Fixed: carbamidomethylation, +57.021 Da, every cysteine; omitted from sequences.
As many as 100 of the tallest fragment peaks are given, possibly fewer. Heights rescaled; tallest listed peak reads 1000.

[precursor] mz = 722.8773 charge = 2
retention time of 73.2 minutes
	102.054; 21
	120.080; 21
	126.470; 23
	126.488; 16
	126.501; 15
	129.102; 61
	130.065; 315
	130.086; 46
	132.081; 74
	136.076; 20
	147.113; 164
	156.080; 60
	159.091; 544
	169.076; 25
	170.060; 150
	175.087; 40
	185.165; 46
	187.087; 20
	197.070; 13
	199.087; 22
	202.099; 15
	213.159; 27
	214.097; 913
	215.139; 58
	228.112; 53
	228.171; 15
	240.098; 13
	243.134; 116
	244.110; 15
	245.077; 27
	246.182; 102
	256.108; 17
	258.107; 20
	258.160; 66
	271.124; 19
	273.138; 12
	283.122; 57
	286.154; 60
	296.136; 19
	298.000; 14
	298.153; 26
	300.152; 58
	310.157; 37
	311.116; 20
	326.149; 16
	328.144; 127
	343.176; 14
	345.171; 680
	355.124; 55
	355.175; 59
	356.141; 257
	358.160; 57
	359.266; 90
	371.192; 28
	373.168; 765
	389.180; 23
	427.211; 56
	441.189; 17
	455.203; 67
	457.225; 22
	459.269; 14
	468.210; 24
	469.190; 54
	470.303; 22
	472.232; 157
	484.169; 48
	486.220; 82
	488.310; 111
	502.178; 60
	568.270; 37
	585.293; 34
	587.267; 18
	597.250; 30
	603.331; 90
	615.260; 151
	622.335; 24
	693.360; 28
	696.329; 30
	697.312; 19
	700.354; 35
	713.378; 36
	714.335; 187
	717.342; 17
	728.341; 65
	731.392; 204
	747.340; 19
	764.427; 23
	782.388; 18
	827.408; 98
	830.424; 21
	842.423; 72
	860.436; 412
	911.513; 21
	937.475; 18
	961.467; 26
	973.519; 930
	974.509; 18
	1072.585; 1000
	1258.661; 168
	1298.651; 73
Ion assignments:
* 102.054 = immonium E
* 129.102 = y1-H2O
* 130.086 = y1-NH3
* 147.113 = y1
* 159.091 = immonium W
* 185.165 = internal VL-CO
* 213.159 = internal VL
* 215.139 = internal LE-CO
* 228.171 = y2-H2O
* 240.098 = internal EQ-H2O
* 243.134 = internal LE
* 245.077 = internal DE
* 246.182 = y2
* 258.107 = internal EQ
* 258.160 = internal WV-CO
* 286.154 = internal WV
* 345.171 = a2
* 358.160 = internal DEI
* 359.266 = y3
* 371.192 = internal LEQ
* 373.168 = b2
* 470.303 = y4-H2O
* 472.232 = b3
* 486.220 = internal LEQD
* 488.310 = y4
* 502.178 = internal EQDE
* 603.331 = y5
* 713.378 = y6-H2O
* 731.392 = y6
* 842.423 = b6
* 860.436 = y7
* 973.519 = y8
* 1072.585 = y9
* 1258.661 = y10
* 1298.651 = b10
Suggested sequence: WWVLEQDEIVK (99%)
Calculated mass: 1443.7398 Da
Explained intensity: 62%
Cleavages seen: 10 of 10
Protein match: NAD(P)-binding domain-containing protein (SMACR_06331, A0A8S9A4W0)
Protein's organism: Sordaria macrospora

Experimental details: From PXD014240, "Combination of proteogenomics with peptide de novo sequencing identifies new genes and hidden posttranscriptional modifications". In terms of species, the sample is from Sordaria macrospora. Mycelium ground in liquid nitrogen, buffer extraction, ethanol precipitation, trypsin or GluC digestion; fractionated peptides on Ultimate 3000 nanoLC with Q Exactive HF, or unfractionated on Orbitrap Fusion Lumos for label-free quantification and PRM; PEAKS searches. Experimental condition: strain: R19027 (wild type); genotype: wild type; genome: PRJNA391581; material: mycelium; time: 7 days; medium: BMM liquid medium; method: trypsin digestion, pH 8. The proteins were cleaved with trypsin.